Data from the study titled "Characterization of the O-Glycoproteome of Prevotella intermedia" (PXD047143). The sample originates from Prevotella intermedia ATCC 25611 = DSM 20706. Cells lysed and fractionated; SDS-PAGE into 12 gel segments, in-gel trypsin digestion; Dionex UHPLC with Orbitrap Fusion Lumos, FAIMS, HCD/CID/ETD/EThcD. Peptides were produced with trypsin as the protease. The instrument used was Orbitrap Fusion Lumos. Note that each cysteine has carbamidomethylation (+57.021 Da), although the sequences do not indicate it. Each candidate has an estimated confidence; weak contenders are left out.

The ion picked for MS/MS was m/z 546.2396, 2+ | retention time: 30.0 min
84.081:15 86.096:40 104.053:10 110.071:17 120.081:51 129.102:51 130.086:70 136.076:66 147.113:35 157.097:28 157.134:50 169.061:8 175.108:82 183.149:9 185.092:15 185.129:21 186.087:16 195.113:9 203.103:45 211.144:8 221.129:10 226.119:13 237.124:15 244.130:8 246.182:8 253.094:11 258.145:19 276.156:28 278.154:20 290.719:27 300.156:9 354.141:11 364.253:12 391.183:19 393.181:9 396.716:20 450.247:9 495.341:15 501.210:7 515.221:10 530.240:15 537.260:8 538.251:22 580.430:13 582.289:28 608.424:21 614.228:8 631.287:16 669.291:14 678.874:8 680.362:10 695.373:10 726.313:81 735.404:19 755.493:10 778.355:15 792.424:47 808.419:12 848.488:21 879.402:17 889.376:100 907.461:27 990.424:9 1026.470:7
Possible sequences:
  TTYGMFDEK	confident
Elemental formula: C48H70N10O17S | Monoisotopic mass: 1090.4641 Da | Backbone bonds with an ion: 8 of 8 | Neutral mass: 1090.465 Da
Peak annotations: imm(K-NH3) 84.08, imm(M) 104.05, imm(F) 120.08, y1-H2O 129.10, y1-NH3 130.09, imm(Y) 136.08, y1 147.11, a2 175.11, b2-H2O 185.09, b2 203.10, y2-H2O 258.15, y2 276.16, y3 391.18, y4 538.25, y5 669.29, y6 726.31, y7 889.38, y8 990.42
Further peaks fit a co-eluting peptide: AIDPLGSQYK, charge 2, m/z 546.29; its peaks: b2 185.13, b3 300.16, y5 582.29, y6 695.37, y7 792.42